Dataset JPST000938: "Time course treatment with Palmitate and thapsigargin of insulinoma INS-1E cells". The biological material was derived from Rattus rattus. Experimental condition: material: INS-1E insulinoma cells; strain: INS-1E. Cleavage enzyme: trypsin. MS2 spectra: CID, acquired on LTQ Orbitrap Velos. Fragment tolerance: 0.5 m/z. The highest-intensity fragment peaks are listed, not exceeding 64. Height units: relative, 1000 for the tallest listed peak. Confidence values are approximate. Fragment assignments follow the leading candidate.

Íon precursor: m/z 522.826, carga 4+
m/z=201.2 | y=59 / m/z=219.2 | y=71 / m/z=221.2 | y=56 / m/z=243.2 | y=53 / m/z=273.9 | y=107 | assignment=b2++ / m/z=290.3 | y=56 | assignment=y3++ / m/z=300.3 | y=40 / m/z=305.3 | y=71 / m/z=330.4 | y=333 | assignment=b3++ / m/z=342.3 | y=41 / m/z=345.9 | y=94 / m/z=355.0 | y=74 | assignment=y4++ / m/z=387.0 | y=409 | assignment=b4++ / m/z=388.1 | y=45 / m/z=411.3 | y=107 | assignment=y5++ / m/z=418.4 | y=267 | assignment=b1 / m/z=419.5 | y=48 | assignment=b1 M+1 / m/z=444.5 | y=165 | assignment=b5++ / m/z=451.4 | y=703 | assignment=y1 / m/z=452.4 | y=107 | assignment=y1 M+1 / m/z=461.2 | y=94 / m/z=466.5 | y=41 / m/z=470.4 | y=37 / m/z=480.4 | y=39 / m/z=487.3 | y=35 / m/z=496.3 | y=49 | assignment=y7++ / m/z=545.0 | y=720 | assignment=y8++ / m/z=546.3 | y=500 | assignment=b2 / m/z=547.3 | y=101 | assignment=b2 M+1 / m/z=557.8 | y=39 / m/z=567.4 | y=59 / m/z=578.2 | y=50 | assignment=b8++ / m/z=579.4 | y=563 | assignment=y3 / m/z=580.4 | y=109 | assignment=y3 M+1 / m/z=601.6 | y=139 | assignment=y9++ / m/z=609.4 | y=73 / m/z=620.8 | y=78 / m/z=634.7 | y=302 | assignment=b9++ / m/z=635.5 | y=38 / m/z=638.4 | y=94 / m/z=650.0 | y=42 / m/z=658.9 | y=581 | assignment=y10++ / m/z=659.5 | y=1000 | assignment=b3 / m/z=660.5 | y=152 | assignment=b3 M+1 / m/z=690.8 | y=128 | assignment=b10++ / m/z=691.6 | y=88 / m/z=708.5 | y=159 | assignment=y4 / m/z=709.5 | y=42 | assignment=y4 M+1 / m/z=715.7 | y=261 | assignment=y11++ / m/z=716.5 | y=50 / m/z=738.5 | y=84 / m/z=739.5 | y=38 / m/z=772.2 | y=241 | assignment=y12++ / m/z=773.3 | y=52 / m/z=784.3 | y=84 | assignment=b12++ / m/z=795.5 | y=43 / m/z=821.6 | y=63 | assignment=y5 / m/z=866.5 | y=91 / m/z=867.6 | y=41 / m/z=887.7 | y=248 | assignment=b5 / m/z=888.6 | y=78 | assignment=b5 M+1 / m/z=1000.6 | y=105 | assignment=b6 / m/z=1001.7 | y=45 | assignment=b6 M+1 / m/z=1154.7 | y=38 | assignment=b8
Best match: (itraq8)-IQLLDLPGIIEGAK(itraq8)
P(correct): 0.99
Molecular formula: C82[13C]14H166N22[15N]2O26
Calculated monoisotopic mass: 2087.2816 Da
Share of listed intensity explained: 83%
Cleavages seen: 13 of 13
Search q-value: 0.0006
From protein: Developmentally-regulated GTP-binding protein 1 (Drg1, Q5I0F0)
Neutral mass: 2087.275 Da